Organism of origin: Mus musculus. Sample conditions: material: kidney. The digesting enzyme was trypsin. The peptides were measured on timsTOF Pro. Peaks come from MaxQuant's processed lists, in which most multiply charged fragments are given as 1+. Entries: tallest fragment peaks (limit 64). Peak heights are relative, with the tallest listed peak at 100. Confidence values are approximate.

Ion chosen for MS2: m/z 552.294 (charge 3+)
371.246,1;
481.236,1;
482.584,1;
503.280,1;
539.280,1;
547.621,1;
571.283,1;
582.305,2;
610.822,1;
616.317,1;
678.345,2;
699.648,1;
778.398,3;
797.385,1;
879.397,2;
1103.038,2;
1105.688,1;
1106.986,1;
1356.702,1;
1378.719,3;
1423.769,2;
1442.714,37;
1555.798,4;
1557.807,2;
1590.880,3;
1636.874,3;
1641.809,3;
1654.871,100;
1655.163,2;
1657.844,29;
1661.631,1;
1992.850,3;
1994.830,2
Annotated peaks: 539.280 -> y9-CH4SO++, 571.283 -> y9++, 582.305 -> y4, 610.822 -> b10++, 678.345 -> y10++, 778.398 -> y12++, 1378.719 -> y11-CH4SO, 1442.714 -> y11, 1555.798 -> y12, 1654.871 -> precursor
Proposed peptides: {"VISK(hib)HDLGHFM(ox)LR": "90%"}
Mods: hydroxyisobutyrylation on K4 and oxidation on M11
Molecular formula: C74H119N21O20S
Calculated mass: 1653.8661 Da
Share of listed intensity explained: 70%
Backbone bonds with an ion: 6 of 12
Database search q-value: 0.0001
Protein match: Flavin reductase (NADPH) (Blvrb, Q923D2)
Position in protein: 175-187
Measured neutral mass: 1653.860 Da